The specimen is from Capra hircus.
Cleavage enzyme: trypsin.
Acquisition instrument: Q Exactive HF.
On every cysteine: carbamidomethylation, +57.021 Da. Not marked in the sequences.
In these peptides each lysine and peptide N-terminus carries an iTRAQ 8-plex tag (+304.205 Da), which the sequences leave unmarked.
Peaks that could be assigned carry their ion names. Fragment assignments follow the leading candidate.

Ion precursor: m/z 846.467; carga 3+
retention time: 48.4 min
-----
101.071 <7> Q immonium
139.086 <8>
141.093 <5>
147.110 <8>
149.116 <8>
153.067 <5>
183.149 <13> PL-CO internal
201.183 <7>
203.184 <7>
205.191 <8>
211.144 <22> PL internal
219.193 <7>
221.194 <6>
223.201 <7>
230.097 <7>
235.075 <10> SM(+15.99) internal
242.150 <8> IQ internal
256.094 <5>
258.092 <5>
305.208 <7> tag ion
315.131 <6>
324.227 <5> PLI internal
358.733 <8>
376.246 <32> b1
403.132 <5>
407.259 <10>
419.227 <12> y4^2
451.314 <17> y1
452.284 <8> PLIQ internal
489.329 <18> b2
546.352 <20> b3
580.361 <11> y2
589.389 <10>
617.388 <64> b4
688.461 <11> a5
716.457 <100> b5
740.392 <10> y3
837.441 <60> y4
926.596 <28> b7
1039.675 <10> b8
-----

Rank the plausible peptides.
AIGAVPLIQGESM(+15.99)IPCEK 99%

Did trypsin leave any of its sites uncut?
None.